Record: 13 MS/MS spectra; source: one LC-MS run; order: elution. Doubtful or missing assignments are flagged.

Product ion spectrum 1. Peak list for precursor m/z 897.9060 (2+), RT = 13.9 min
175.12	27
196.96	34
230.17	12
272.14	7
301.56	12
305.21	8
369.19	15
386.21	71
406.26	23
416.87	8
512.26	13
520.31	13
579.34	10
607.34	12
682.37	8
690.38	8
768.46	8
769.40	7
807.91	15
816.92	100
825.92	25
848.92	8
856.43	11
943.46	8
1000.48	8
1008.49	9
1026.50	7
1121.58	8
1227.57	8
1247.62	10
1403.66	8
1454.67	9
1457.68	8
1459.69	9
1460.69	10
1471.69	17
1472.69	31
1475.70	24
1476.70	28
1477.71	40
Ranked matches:
- (+304.21)-TNSM(+15.99)SSSGLGS(+79.97)PNR, probability 99%
Annotation: 386.21 -> y3, 175.12 -> y1, 406.26 -> b1, 369.19 -> y3-NH3, 512.26 -> y5-H3PO4, 520.31 -> b2, 607.34 -> b3, 856.43 -> y9-H3PO4, 579.34 -> a3, 1008.49 -> b8-CH4SO, 1121.58 -> b9-CH4SO, 690.38 -> b4-CH4SO, 943.46 -> y10-H3PO4, 682.37 -> y7-H3PO4, 305.21 -> tag ion, 848.92 -> parent-H3PO4^2, 272.14 -> y2-NH3, 769.40 -> y8-H3PO4

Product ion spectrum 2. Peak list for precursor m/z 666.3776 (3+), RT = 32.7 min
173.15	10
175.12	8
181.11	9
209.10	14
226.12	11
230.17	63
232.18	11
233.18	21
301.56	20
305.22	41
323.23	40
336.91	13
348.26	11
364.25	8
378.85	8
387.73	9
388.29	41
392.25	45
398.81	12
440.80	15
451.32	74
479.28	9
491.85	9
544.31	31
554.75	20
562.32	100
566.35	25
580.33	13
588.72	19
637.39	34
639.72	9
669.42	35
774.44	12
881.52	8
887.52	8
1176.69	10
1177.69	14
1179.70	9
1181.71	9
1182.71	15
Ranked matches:
- (+304.21)-SST(+79.97)PEEVK(+304.21)K(+304.21), probability 99%
Annotation: 562.32 -> b3-H3PO4, 451.32 -> y1, 392.25 -> b1, 305.22 -> tag ion, 669.42 -> y6^2, 479.28 -> b2, 491.85 -> y3^2, 364.25 -> a1, 887.52 -> internal PEEVK(+304.21)

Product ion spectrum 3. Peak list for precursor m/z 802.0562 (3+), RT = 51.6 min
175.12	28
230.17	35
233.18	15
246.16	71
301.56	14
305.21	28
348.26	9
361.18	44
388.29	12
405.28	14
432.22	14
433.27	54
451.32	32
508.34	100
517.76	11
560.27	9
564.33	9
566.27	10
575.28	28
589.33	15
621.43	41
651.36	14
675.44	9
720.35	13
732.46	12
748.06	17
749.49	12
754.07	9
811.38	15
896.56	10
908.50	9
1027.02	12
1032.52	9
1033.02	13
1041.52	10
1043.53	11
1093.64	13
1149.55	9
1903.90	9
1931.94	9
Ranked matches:
- (+304.21)-QSS(+79.97)SSRDDNM(+15.99)FQIGK(+304.21), probability 40%
- (+304.21)-QS(+79.97)SSSRDDNM(+15.99)FQIGK(+304.21), probability 25%
- (+304.21)-QSSSS(+79.97)RDDNM(+15.99)FQIGK(+304.21), probability 15%
- (+304.21)-QSSS(+79.97)SRDDNM(+15.99)FQIGK(+304.21), probability 10%
The doubt is over which residue is modified.
Annotation for the first candidate: 508.34 -> y2, 433.27 -> b1, 621.43 -> y3, 451.32 -> y1, 575.28 -> b8-H3PO4^2, 305.21 -> tag ion, 589.33 -> b3-H3PO4, 405.28 -> a1, 1093.64 -> y7-CH4SO, 732.46 -> y4-NH3, 749.49 -> y4, 517.76 -> b7-H3PO4^2, 896.56 -> y5, 1149.55 -> b8-H3PO4

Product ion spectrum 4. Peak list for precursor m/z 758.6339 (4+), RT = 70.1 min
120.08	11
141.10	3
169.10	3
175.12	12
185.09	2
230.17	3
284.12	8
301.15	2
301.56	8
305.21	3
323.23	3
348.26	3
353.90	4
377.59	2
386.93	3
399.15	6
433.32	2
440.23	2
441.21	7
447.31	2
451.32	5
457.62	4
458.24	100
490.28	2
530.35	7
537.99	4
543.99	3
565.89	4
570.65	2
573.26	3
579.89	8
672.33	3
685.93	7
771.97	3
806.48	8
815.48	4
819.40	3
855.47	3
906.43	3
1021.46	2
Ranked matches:
- (+304.21)-RK(+304.21)PS(+79.97)VPDTASPADDSFVDPGER, probability 99%
Annotation: 458.24 -> y4, 175.12 -> y1, 120.08 -> immonium F, 579.89 -> b5-H3PO4^2, 284.12 -> internal PAD, 441.21 -> y4-NH3, 530.35 -> b4-H3PO4^2, 685.93 -> b7-H3PO4^2, 399.15 -> internal PADD, 815.48 -> b10-H3PO4^2, 169.10 -> internal PA, 305.21 -> tag ion, 672.33 -> y6, 141.10 -> internal PA-CO, 819.40 -> y7, 771.97 -> b9-H3PO4^2, 573.26 -> y5, 906.43 -> y8, 855.47 -> b10-H2O^2, 185.09 -> internal SP, 447.31 -> b2^2, 1021.46 -> y9, 490.28 -> b7^3, 440.23 -> y4-H2O

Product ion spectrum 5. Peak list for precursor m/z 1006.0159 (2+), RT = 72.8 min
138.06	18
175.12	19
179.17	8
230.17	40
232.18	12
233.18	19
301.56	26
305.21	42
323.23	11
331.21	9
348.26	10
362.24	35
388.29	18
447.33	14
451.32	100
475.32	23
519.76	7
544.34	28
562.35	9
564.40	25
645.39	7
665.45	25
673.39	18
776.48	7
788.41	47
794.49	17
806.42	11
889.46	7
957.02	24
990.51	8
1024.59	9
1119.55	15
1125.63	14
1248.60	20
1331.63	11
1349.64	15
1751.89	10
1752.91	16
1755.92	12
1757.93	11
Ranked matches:
- (+304.21)-GLS(+79.97)EDTTEETLK(+304.21), probability 95%
- (+304.21)-GLSEDT(+79.97)TEETLK(+304.21), probability 5%
The doubt is over which residue is modified.
Annotation for the first candidate: 451.32 -> y1, 788.41 -> b5-H3PO4, 305.21 -> tag ion, 362.24 -> b1, 544.34 -> b3-H3PO4, 564.40 -> y2, 665.45 -> y3, 957.02 -> parent-H3PO4^2, 475.32 -> b2, 1248.60 -> b9-H3PO4, 673.39 -> b4-H3PO4, 794.49 -> y4, 1349.64 -> b10-H3PO4, 1119.55 -> b8-H3PO4, 447.33 -> a2, 1125.63 -> y7, 1024.59 -> y6, 990.51 -> b7-H3PO4, 776.48 -> y4-H2O, 889.46 -> b6-H3PO4

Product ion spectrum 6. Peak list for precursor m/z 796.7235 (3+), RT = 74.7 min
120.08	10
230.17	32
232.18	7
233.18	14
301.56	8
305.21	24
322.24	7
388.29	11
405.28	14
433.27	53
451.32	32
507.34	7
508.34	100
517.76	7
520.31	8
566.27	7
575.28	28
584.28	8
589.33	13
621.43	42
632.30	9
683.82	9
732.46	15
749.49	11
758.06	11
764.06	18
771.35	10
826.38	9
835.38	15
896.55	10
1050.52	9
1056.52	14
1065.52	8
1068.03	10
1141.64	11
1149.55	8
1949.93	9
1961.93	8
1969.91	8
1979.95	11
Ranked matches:
- (+304.21)-QSS(+79.97)SSRDDNMFQIGK(+304.21), probability 60%
- (+304.21)-QSSSS(+79.97)RDDNMFQIGK(+304.21), probability 20%
- (+304.21)-QSSS(+79.97)SRDDNMFQIGK(+304.21), probability 15%
The doubt is over which residue is modified.
Annotation for the first candidate: 508.34 -> y2, 433.27 -> b1, 621.43 -> y3, 451.32 -> y1, 575.28 -> b8-H3PO4^2, 305.21 -> tag ion, 764.06 -> parent-H3PO4^3, 835.38 -> b12-H3PO4^2, 732.46 -> y4-NH3, 405.28 -> a1, 589.33 -> b3-H3PO4, 749.49 -> y4, 1141.64 -> y7, 120.08 -> immonium F, 771.35 -> b11-H3PO4^2, 896.55 -> y5, 632.30 -> b9-H3PO4^2, 520.31 -> b2, 1149.55 -> b8-H3PO4, 517.76 -> b7-H3PO4^2

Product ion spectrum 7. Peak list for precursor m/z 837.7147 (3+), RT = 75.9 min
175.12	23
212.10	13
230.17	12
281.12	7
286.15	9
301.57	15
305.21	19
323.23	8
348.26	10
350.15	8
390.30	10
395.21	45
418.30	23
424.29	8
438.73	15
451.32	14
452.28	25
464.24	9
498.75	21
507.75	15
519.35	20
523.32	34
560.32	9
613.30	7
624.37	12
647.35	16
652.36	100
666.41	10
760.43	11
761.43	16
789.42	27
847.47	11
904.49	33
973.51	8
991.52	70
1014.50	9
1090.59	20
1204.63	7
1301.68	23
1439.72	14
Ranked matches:
- (+304.21)-FAEHSS(+79.97)S(+79.97)PNVSGSLSSGLQR, probability 85%
- (+304.21)-FAEHS(+79.97)SS(+79.97)PNVSGSLSSGLQR, probability 10%
The doubt is over which residue is modified.
Annotation for the first candidate: 652.36 -> b3, 991.52 -> y10, 395.21 -> b4^2, 523.32 -> b2, 904.49 -> y9, 789.42 -> b4, 452.28 -> b1, 175.12 -> y1, 1301.68 -> y13, 1090.59 -> y11, 305.21 -> tag ion, 647.35 -> y6, 761.43 -> a4, 438.73 -> b5^2, 212.10 -> internal PN, 624.37 -> a3, 760.43 -> y7, 847.47 -> y8, 560.32 -> y5, 286.15 -> y2-NH3, 424.29 -> a1, 973.51 -> y10-H2O, 1204.63 -> y12

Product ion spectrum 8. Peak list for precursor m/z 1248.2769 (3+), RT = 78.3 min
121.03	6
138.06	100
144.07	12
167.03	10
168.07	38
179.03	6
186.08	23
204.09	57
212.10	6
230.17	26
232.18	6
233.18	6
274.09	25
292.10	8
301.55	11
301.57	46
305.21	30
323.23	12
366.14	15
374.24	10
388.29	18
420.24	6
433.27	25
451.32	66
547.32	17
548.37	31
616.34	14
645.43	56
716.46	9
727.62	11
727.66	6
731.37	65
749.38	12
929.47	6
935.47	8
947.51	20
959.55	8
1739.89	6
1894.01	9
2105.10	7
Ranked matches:
- (+304.21)-QNSDPTSEGPGPS(+79.97)PNPPSWVRPDNEAPPK(+304.21), probability 30%
- (+304.21)-QNSDPTS(+79.97)EGPGPSPNPPSWVRPDNEAPPK(+304.21), probability 25%
- (+304.21)-QNSDPT(+79.97)SEGPGPSPNPPSWVRPDNEAPPK(+304.21), probability 25%
- (+304.21)-QNS(+79.97)DPTSEGPGPSPNPPSWVRPDNEAPPK(+304.21), probability 10%
The doubt is over which residue is modified.
Annotation for the first candidate: 451.32 -> y1, 731.37 -> b4-H2O, 645.43 -> y3, 548.37 -> y2, 305.21 -> tag ion, 433.27 -> b1, 947.51 -> y14^2, 547.32 -> b2, 616.34 -> b3-H2O, 749.38 -> b4, 1894.01 -> y14, 716.46 -> y4, 959.55 -> y6, 2105.10 -> y16, 929.47 -> b6-H2O, 212.10 -> internal PN

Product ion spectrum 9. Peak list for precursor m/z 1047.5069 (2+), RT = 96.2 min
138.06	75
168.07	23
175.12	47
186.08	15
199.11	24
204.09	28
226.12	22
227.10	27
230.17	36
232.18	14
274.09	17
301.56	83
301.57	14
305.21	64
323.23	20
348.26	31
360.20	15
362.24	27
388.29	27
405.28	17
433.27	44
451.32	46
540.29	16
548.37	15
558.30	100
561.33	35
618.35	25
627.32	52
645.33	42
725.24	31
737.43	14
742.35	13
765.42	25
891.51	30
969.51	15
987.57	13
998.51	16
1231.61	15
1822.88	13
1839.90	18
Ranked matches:
- (+304.21)-GAQGFGFTIADS(+79.97)PTGQR, probability 90%
- (+304.21)-GAQGFGFT(+79.97)IADSPTGQR, probability 5%
The doubt is over which residue is modified.
Annotation for the first candidate: 558.30 -> y5, 305.21 -> tag ion, 627.32 -> y6-H3PO4, 175.12 -> y1, 433.27 -> b2, 561.33 -> b3, 362.24 -> b1, 618.35 -> b4, 765.42 -> b5, 405.28 -> a2, 998.51 -> parent-H3PO4^2, 540.29 -> y5-H2O, 969.51 -> b7, 1231.61 -> y12-H3PO4, 360.20 -> y3, 737.43 -> a5, 742.35 -> y7-H3PO4

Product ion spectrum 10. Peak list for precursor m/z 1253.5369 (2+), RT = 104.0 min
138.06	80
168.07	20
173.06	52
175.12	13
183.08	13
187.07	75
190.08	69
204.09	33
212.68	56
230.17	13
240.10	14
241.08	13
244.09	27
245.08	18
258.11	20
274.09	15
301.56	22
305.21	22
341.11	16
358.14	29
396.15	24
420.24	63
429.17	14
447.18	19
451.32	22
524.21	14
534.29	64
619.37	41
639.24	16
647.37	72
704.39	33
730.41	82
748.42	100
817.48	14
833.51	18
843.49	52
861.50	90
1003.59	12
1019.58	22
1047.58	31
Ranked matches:
- (+304.21)-DNLTLWTS(+79.97)DQQDEEAGEGN, probability 50%
- (+304.21)-DNLTLWT(+79.97)SDQQDEEAGEGN, probability 40%
The doubt is over which residue is modified.
Annotation for the first candidate: 748.42 -> b4, 861.50 -> b5, 730.41 -> b4-H2O, 187.07 -> internal GE, 647.37 -> b3, 190.08 -> y2, 534.29 -> b2, 420.24 -> b1, 843.49 -> b5-H2O, 173.06 -> y2-NH3, 619.37 -> a3, 1047.58 -> b6, 358.14 -> y4-H2O, 244.09 -> internal DQ, 305.21 -> tag ion, 1019.58 -> a6, 258.11 -> internal EAG, 447.18 -> y5, 833.51 -> a5, 245.08 -> internal DE, 429.17 -> y5-H2O, 240.10 -> internal EAG-H2O

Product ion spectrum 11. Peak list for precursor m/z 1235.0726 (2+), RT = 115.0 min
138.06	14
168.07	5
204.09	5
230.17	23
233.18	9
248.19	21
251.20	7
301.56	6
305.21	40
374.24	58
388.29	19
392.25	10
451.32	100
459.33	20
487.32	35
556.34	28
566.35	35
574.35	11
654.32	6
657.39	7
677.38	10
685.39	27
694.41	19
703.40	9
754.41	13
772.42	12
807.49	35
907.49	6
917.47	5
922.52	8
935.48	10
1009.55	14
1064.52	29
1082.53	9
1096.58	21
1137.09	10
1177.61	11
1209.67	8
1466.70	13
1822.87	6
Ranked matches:
- (+304.21)-S(+79.97)LSESY(+79.97)ELSSDLQDK(+304.21), probability 55%
- (+304.21)-S(+79.97)LSES(+79.97)YELSSDLQDK(+304.21), probability 35%
The doubt is over which residue is modified.
Annotation for the first candidate: 451.32 -> y1, 305.21 -> tag ion, 566.35 -> y2, 807.49 -> y4, 487.32 -> b2-H3PO4, 1096.58 -> y7, 694.41 -> y3, 1009.55 -> y6, 574.35 -> b3-H3PO4, 677.38 -> y3-NH3, 703.40 -> b4-H3PO4, 1209.67 -> y8, 922.52 -> y5, 654.32 -> b3-H2O

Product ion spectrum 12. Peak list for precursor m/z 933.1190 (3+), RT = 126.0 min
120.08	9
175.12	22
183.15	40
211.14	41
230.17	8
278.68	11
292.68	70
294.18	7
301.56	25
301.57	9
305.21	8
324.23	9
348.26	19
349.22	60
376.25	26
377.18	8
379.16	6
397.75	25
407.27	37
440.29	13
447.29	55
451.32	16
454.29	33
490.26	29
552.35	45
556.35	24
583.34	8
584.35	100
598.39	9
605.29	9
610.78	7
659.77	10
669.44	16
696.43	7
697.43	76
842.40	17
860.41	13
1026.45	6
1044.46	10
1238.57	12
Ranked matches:
- (+304.21)-AAHLPLLT(+79.97)IEPPSDS(+79.97)SVDLSDR, probability 50%
- (+304.21)-AAHLPLLT(+79.97)IEPPSDSS(+79.97)VDLSDR, probability 40%
The doubt is over which residue is modified.
Annotation for the first candidate: 584.35 -> b3, 697.43 -> b4, 292.68 -> b3^2, 349.22 -> b4^2, 447.29 -> b2, 552.35 -> b8-H3PO4^2, 211.14 -> internal LP, 183.15 -> internal LP-CO, 454.29 -> b6^2, 490.26 -> y4, 376.25 -> b1, 397.75 -> b5^2, 556.35 -> a3, 175.12 -> y1, 348.26 -> a1, 669.44 -> a4, 860.41 -> y8-H3PO4, 605.29 -> y5, 324.23 -> internal LPL, 377.18 -> y3, 305.21 -> tag ion

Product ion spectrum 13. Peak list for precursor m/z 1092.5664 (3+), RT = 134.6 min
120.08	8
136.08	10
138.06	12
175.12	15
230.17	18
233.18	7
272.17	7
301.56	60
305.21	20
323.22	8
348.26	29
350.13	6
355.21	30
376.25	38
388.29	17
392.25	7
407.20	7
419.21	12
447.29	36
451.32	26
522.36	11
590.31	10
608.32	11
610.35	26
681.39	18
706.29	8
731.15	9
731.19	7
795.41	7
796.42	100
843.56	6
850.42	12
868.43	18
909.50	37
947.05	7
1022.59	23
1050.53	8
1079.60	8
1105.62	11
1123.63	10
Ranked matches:
- (+304.21)-AAYADLLTPLISK(+304.21)LS(+79.97)PYPSS(+79.97)PM(+15.99)R, probability 30%
- (+304.21)-AAYADLLTPLISK(+304.21)LSPY(+79.97)PSS(+79.97)PM(+15.99)R, probability 20%
- (+304.21)-AAYADLLTPLISK(+304.21)LSPYPS(+79.97)S(+79.97)PM(+15.99)R, probability 10%
- (+304.21)-AAYADLLTPLIS(+79.97)K(+304.21)LSPYPSS(+79.97)PM(+15.99)R, probability 5%
The doubt is over which residue is modified.
Annotation for the first candidate: 796.42 -> b5, 376.25 -> b1, 909.50 -> b6, 447.29 -> b2, 355.21 -> y3-CH4SO, 348.26 -> a1, 610.35 -> b3, 1022.59 -> b7, 305.21 -> tag ion, 681.39 -> b4, 175.12 -> y1, 419.21 -> y3, 1105.62 -> b8-H2O, 136.08 -> immonium Y, 1123.63 -> b8, 706.29 -> y6-CH4SO, 843.56 -> internal PLISK(+304.21), 350.13 -> internal YAD

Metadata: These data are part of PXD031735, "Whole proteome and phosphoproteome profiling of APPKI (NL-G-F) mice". The specimen is from Mus musculus. Brain proteome and phosphoproteome of APP knock-in (NL-G-F) mice were profiled with TMT labelling and compared with wild type controls to understand molecular changes in amyloid pathology. Recorded for this sample: material: brain. Digestion enzyme: trypsin. Fragment spectra were generated by HCD and measured on Q Exactive HF.